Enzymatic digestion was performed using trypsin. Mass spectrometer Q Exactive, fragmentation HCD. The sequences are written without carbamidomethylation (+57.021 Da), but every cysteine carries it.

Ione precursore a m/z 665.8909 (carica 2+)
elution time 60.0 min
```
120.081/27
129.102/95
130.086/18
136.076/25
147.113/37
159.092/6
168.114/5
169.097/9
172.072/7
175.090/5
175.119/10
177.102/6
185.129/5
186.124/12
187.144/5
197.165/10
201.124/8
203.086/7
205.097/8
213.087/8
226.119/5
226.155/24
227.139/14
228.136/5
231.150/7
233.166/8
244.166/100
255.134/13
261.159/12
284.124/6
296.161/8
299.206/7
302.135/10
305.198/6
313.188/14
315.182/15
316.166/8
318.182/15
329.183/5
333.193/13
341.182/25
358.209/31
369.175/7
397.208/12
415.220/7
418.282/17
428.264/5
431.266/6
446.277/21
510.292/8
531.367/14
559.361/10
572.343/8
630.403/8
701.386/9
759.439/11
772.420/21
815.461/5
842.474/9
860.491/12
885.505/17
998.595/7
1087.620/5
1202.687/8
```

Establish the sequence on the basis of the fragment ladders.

With a charge of 2+, the precursor at m/z 665.8909 amounts to 1329.767 Da as a neutral molecule.

y ions read from the C-terminal end; the starting point is water plus a proton (19.018):
y1 147.113: +128.095 = K
y2 244.166: +97.053 = P
y3 358.209: +114.043 = N
y5 572.343: +214.134 = possibly L/I + T (order not shown)
y6 701.386: +129.043 = E
y7 772.420: +71.034 = A
y8 885.505: +113.085 = L/I
y9 998.595: +113.090 = L/I
y11 1202.687: +204.092 = possibly F + G (order not shown)
From the last y ion to the whole peptide (MH+): 128.09 = K

b fragments, read from the N-terminus, starting with one proton (1.007):
b2 186.124: +185.117 = possibly G + K (order not shown)
b3 333.193: +147.069 = F
b4 446.277: +113.084 = L/I
b5 559.361: +113.084 = L/I
b6 630.403: +71.042 = A
b7 759.439: +129.036 = E
b8 860.491: +101.052 = T
b10 1087.620: +227.129 = possibly A + R, or L/I + N, or Q + V (order not shown)
MH+ less water exceeds the last b ion by 225.14, corresponding to possibly K + P (order not shown)

Across the two ladders, b 186.124 to the complement of y 1202.687: 57.03 = G
Across the two ladders, b 860.491 to the complement of y 358.209: 113.08 = L/I

Sequence matched: KGFLLAETINPK (theoretical mass 1329.766 Da). The mass differences alone cannot distinguish L from I.

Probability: 0.99
Assignments: 244.166 y2, 129.102 y1-H2O, 147.113 y1, 358.209 y3, 120.081 immonium F, 341.182 y3-NH3, 226.155 y2-H2O, 772.420 y7, 446.277 b4, 130.086 y1-NH3, 418.282 a4, 885.505 y8, 318.182 int. GFL, 315.182 b3-H2O, 227.139 y2-NH3, 531.367 a5, 333.193 b3, 261.159 int. FL, 186.124 b2, 860.491 b8, 759.439 b7, 302.135 int. AET, 559.361 b5, 701.386 y6, 842.474 b8-H2O, 169.097 b2-NH3, 572.343 y5, 1202.687 y11, 316.166 b3-NH3, 205.097 int. GF, 233.166 int. FL-CO, 630.403 b6, 415.220 int. LAET, 998.595 y9, 284.124 int. AET-H2O, 305.198 a3, 431.266 int. GFLL, 177.102 int. GF-CO, 168.114 b2-H2O, 228.136 int. IN, 185.129 int. LA, 1087.620 b10, 329.183 int. TIN, 428.264 b4-H2O